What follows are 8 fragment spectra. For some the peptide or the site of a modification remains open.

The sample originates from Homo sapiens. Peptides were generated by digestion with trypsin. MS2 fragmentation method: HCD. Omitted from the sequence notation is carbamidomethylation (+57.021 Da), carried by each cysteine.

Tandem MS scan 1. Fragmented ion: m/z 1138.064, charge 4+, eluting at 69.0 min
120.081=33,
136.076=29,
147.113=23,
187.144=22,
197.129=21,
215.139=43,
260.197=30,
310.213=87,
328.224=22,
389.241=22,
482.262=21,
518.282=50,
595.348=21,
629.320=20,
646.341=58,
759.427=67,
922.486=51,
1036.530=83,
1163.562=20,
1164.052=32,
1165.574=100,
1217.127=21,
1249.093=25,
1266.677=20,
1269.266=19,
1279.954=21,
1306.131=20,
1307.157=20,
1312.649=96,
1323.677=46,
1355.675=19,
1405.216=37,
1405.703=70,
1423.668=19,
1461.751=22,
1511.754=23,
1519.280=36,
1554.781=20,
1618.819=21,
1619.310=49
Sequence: LTIVDAVGFGDQINKDESYRPIVDYIDAQ[Deamidated]FENYLQEELK
Confidence in the match: 50%
Not ruled out: LTIVDAVGFGDQINKDESYRPIVDYIDAQFENYLQEELK isolated at M+1 (prob. 20%); LTIVDAVGFGDQIN[Deamidated]KDESYRPIVDYIDAQFENYLQEELK (prob. 10%); LTIVDAVGFGDQ[Deamidated]INKDESYRPIVDYIDAQFENYLQEELK (prob. 5%)
Protein: Septin-8 (SEPTIN8, Q92599) | Species: Homo sapiens | Precursor neutral mass: 4548.227 Da
Interpreted peaks (best match): 120.081 -> immonium F; 136.076 -> immonium Y; 147.113 -> y1; 187.144 -> a2; 197.129 -> b2-H2O; 215.139 -> b2; 260.197 -> y2; 310.213 -> b3-H2O; 328.224 -> b3; 389.241 -> y3; 518.282 -> y4; 595.348 -> b6-H2O; 629.320 -> y5-NH3; 646.341 -> y5; 759.427 -> y6; 922.486 -> y7; 1036.530 -> y8; 1165.574 -> y9; 1279.954 -> y32^3; 1312.649 -> y10; 1323.677 -> b24^2; 1405.216 -> b25^2; 1423.668 -> y11-H2O; 1461.751 -> b26^2; 1554.781 -> b28^2; 1619.310 -> b29^2

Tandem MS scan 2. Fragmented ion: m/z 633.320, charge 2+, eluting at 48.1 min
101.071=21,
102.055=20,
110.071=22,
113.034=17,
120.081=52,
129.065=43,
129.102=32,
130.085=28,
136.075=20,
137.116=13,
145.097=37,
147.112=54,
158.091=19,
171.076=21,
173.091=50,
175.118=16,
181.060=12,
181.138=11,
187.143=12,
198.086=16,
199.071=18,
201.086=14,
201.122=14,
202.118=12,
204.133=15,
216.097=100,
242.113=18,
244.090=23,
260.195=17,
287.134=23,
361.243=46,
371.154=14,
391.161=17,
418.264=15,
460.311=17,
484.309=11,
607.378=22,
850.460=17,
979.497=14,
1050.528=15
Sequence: TNAENEFVTIK
Confidence in the match: 85%
Chemical formula: C55H88N14O20 | Theoretical neutral mass: 1264.6299 Da | Precursor neutral mass: 1264.625 Da | Residues the ladder does not order: T1-N2, N5-E6
Interpreted peaks: 102.055 -> immonium E; 120.081 -> immonium F; 129.102 -> y1-H2O; 130.085 -> y1-NH3; 147.112 -> y1; 173.091 -> internal AE-CO; 198.086 -> b2-H2O; 199.071 -> b2-NH3; 201.086 -> internal AE; 201.122 -> internal VT; 216.097 -> b2; 244.090 -> internal EN; 260.195 -> y2; 287.134 -> b3; 361.243 -> y3; 391.161 -> internal NEF; 460.311 -> y4; 607.378 -> y5; 850.460 -> y7; 979.497 -> y8

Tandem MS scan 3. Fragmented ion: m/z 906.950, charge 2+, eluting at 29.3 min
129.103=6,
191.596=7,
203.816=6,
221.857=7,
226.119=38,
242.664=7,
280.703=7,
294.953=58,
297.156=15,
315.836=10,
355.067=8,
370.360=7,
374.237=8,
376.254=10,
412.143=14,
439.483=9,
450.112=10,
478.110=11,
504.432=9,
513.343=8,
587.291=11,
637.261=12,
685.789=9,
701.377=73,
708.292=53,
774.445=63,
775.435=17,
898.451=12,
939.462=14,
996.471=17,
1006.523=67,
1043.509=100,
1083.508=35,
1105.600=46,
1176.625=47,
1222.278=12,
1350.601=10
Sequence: [Gln->pyro-Glu]-QNADPQAVTMPATETKK
Confidence in the match: 90%
Chemical formula: C76H125N21O28S | Theoretical neutral mass: 1811.8724 Da | Protein: Melanoma-associated antigen D2 (MAGED2, Q9UNF1) | Species: Homo sapiens | Precursor neutral mass: 1811.885 Da | Residues the ladder does not order: Q1-D4, P5-Q6, T9-M10, P11-E14, T15-K17
Interpreted peaks: 129.103 -> y1-H2O; 226.119 -> internal PQ; 297.156 -> internal PQA; 376.254 -> y3; 412.143 -> b4; 637.261 -> b6; 701.377 -> y13^2; 708.292 -> b7; 774.445 -> y7; 1006.523 -> y9; 1105.600 -> y10; 1176.625 -> y11

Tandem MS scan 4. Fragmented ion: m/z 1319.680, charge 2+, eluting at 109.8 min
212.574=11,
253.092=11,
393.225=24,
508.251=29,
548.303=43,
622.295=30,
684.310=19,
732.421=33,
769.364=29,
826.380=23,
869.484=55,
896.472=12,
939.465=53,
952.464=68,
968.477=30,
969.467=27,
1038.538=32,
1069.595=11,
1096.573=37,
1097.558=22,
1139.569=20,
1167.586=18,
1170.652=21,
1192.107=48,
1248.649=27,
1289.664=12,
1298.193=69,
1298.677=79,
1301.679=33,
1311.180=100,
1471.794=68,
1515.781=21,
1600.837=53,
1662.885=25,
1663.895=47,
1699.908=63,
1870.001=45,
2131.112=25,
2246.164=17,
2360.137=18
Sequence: [Carbamyl]-VIHDNFGIVEGLMTTVHAITATQK
Confidence in the match: 99%
Chemical formula: C116H188N32O36S | Theoretical neutral mass: 2637.3585 Da | Protein: Glyceraldehyde-3-phosphate dehydrogenase (GAPDH, P04406) | Species: Homo sapiens | Precursor neutral mass: 2637.345 Da | Residues the ladder does not order: G11-L12, T15-V16, A18-I19, A21-K24
Interpreted peaks: 253.092 -> internal HD; 393.225 -> b3; 508.251 -> b4; 548.303 -> y5; 622.295 -> b5; 732.421 -> y7; 769.364 -> b6; 826.380 -> b7; 869.484 -> y8; 939.465 -> b8; 1038.538 -> b9; 1069.595 -> y10; 1096.573 -> b20^2; 1167.586 -> b10; 1170.652 -> y11; 1192.107 -> y22^2; 1248.649 -> y23^2; 1301.679 -> y12; 1311.180 -> precursor-NH3^2; 1471.794 -> y14; 1600.837 -> y15; 1699.908 -> y16; 1870.001 -> y18; 2131.112 -> y20; 2246.164 -> y21

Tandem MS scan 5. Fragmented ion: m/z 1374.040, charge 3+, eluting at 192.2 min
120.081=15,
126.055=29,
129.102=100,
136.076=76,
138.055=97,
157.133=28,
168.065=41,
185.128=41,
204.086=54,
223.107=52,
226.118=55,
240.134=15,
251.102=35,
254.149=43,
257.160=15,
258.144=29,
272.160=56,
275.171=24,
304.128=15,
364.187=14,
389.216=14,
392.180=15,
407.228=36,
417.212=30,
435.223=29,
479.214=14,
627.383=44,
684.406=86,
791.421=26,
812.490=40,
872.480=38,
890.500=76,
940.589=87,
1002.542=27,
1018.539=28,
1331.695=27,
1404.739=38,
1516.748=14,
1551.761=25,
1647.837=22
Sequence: LASYLDKVQALEEANNDLENKIQDWYDKKGPAAIQK isolated at M+1
Confidence in the match: 40%
Not ruled out: LASYLDKVQALEEANNDLEN[Deamidated]KIQDWYDKKGPAAIQK (prob. 20%); LASYLDKVQALEEANN[Deamidated]DLENKIQDWYDKKGPAAIQK (prob. 15%); LASYLDKVQALEEAN[Deamidated]NDLENKIQDWYDKKGPAAIQK (prob. 15%)
Protein: Keratin, type I cytoskeletal 9 (KRT9, P35527) | Species: Homo sapiens | Precursor neutral mass: 4119.098 Da (M+1 peak)
Interpreted peaks (best match): 129.102 -> y1-H2O; 136.076 -> immonium Y; 157.133 -> a2; 185.128 -> b2; 223.107 -> internal SY-CO; 226.118 -> internal GPA; 240.134 -> internal PAA; 251.102 -> internal SY; 254.149 -> b3-H2O; 257.160 -> y2-H2O; 258.144 -> y2-NH3; 272.160 -> b3; 275.171 -> y2; 364.187 -> internal SYL; 392.180 -> internal YLD; 407.228 -> a4; 417.212 -> b4-H2O; 435.223 -> b4; 479.214 -> internal SYLD; 627.383 -> y6; 684.406 -> y7; 791.421 -> b7; 812.490 -> y8; 872.480 -> b8-H2O; 890.500 -> b8; 940.589 -> y9; 1018.539 -> b9; 1331.695 -> b12; 1404.739 -> y12; 1647.837 -> y14

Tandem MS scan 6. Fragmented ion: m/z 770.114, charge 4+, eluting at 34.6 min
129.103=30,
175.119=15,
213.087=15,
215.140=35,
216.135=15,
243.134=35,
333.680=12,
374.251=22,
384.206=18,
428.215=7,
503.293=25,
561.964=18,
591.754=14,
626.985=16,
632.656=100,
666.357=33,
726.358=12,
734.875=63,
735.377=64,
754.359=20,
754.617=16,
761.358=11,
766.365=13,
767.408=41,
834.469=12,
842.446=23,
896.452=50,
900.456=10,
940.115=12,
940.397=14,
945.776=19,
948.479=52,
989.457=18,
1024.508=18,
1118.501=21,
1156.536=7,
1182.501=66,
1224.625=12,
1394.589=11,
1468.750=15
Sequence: LEEM[Oxidation]GFKDTDPDSKPFSLQETYEAKR
Confidence in the match: 90%
Chemical formula: C134H205N33O48S | Theoretical neutral mass: 3076.4335 Da | Precursor neutral mass: 3076.427 Da | Residues the ladder does not order: L1-E2, E3-D10, P11-D12, S13-K14, P15-F16, S17-L18, A24-K25
Interpreted peaks: 175.119 -> y1; 213.087 -> internal DP; 215.140 -> a2; 216.135 -> internal SK; 243.134 -> b2; 333.680 -> y5^2; 374.251 -> y3; 384.206 -> y6^2; 428.215 -> internal PDSK; 503.293 -> y4; 561.964 -> y14^3; 591.754 -> b10^2; 632.656 -> y16^3; 666.357 -> y5; 726.358 -> y12-NH3^2; 734.875 -> y12^2; 735.377 -> y12^2 isotope; 767.408 -> y6; 842.446 -> y14^2; 896.452 -> y7; 945.776 -> y24^3; 948.479 -> y16^2; 1024.508 -> y8; 1118.501 -> b10-CH4SO; 1182.501 -> b10; 1224.625 -> y10; 1394.589 -> b12; 1468.750 -> y12

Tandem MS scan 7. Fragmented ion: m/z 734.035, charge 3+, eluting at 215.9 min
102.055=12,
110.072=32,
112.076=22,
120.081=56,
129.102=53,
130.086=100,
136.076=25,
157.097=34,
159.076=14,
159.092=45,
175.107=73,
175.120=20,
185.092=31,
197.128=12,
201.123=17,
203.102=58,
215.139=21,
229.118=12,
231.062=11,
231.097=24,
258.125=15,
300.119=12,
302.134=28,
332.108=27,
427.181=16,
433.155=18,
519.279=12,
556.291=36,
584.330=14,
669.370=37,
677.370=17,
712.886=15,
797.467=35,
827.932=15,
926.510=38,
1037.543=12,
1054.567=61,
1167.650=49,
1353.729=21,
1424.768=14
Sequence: TTDDLTEAWLQEKLSFFR
Confidence in the match: 99%
Chemical formula: C100H150N24O32 | Theoretical neutral mass: 2199.0848 Da | Protein: Glia maturation factor gamma (GMFG, O60234) | Species: Homo sapiens | Precursor neutral mass: 2199.083 Da | Residues the ladder does not order: T6-E7, S15-F17
Interpreted peaks: 102.055 -> immonium E; 120.081 -> immonium F; 159.092 -> immonium W; 175.107 -> a2; 175.120 -> y1; 185.092 -> b2-H2O; 197.128 -> internal LT-H2O; 201.123 -> internal LS; 203.102 -> b2; 215.139 -> internal LT; 229.118 -> internal DL; 231.062 -> internal DD; 231.097 -> internal TE; 258.125 -> internal AW; 300.119 -> b3-H2O; 302.134 -> internal TEA; 332.108 -> internal TDD; 433.155 -> b4; 519.279 -> y8-NH3^2; 556.291 -> y4; 584.330 -> y9^2; 669.370 -> y5; 677.370 -> y10^2; 712.886 -> y11^2; 797.467 -> y6; 827.932 -> y13^2; 926.510 -> y7; 1037.543 -> y8-NH3; 1054.567 -> y8; 1167.650 -> y9; 1353.729 -> y10; 1424.768 -> y11

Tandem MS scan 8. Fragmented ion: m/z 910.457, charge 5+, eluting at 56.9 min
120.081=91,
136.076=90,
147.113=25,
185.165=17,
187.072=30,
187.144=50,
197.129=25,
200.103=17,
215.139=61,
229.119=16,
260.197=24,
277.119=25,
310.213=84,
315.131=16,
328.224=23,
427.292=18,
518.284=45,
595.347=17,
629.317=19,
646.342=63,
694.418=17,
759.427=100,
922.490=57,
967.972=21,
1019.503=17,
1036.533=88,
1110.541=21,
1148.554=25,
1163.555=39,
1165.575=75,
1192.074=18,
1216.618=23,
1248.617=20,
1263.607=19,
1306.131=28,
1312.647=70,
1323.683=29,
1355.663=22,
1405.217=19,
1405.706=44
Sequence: LTIVDAVGFGDQINKDESYRPIVDYIDAQFENYLQEELK
Confidence in the match: 90%
Chemical formula: C205H311N49O68 | Theoretical neutral mass: 4547.2384 Da | Protein: Septin-8 (SEPTIN8, Q92599) | Species: Homo sapiens | Precursor neutral mass: 4547.249 Da | Residues the ladder does not order: L1-T2, D5-Q12, I13-D24, I26-Q29
Interpreted peaks: 120.081 -> immonium F; 136.076 -> immonium Y; 147.113 -> y1; 187.072 -> internal DA; 187.144 -> a2; 197.129 -> b2-H2O; 200.103 -> internal AQ; 215.139 -> b2; 229.119 -> internal ID; 260.197 -> y2; 277.119 -> internal FE; 310.213 -> b3-H2O; 315.131 -> internal DAQ; 328.224 -> b3; 427.292 -> b4; 518.284 -> y4; 595.347 -> b6-H2O; 629.317 -> y5-NH3; 646.342 -> y5; 694.418 -> b7-H2O; 759.427 -> y6; 922.490 -> y7; 1019.503 -> y8-NH3; 1036.533 -> y8; 1148.554 -> y9-NH3; 1165.575 -> y9; 1216.618 -> b12; 1312.647 -> y10; 1323.683 -> b24^2; 1405.217 -> b25^2